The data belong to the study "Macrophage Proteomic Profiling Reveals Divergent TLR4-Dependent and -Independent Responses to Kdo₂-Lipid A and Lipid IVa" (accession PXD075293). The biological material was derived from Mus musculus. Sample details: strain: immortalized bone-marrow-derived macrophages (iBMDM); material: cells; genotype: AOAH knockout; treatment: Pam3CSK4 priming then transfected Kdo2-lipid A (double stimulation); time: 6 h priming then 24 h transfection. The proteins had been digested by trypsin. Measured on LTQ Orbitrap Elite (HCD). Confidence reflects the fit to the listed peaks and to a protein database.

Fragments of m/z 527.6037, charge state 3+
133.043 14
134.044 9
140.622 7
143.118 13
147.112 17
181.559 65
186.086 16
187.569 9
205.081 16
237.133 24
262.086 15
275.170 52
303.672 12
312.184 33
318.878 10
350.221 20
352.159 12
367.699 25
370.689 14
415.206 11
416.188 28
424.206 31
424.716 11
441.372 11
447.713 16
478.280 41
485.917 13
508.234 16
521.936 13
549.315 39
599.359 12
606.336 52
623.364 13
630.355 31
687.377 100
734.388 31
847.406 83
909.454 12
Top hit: VHIQAGQC(cam)GNQIGAK
Estimated confidence: 0.50
Other candidates: VHLQAGQC(cam)GNQIGAK (0.50)
Mass alone cannot separate the I and L versions.
Measured neutral mass: 1579.789 Da
Annotation for the first candidate: y1 +K 147.112; y3 +GA 275.170; y6 +NQI 630.355; y7 +G 687.377; y8 +C(cam) 847.406; y8^2+ 424.206; b2 +VH 237.133; b3 +I 350.221; b4 +Q 478.280; b5 +A 549.315; b6 +G 606.336; b6^2+ 303.672; b7 +Q 734.388; b7^2+ 367.699; b8^2+ +C(cam) 447.713; y10-NH3^2+ 508.234; int(GQ) 186.086; immonium C(cam) 133.043